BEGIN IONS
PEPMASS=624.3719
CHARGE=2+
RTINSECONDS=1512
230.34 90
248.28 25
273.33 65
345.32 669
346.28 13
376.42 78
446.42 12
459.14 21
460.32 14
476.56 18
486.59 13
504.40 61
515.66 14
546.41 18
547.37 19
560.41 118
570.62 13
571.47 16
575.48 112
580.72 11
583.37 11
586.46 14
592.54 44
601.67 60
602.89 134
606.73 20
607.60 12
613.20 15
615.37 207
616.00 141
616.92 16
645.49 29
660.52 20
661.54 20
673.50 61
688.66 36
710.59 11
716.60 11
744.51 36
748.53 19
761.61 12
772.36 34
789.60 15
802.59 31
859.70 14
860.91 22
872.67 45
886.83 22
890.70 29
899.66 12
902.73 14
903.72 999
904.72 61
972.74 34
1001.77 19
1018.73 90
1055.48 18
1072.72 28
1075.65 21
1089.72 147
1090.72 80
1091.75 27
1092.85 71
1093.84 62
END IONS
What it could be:
#1 (+229.16)-N(+0.98)TNIAQK(+229.16)	0.98
Mods: a TMT 6/10/11-plex tag on the N-terminus, deamidation on N1 and a TMT 6/10/11-plex tag on K7
Formula: C48[13C]8H96N12[15N]2O17
Mass error: +0.4 ppm
Intensity explained: 60%
Cleavages seen: 6 of 6
Measured neutral mass: 1246.729 Da
What each peak is: 376.42 y1, 504.40 y2, 575.48 y3, 688.66 y4, 802.59 y5, 903.72 y6, 345.32 b1, 560.41 b3, 673.50 b4, 744.51 b5, 872.67 b6, 645.49 a4, 615.37 precursor-H2O^2+, 904.72 y6 iso1

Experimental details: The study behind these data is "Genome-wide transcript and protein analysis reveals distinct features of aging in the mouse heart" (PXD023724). Material from Mus musculus was analysed. Conditions of this sample: strain: Diversity Outbred; material: heart; mixed in run: 10 mice of ages 6, 12 and 18 months, both sexes. enzyme=trypsin. Spectra were acquired by CID fragmentation; the instrument was Orbitrap Fusion. Expect fragment mass errors of up to 0.5 m/z.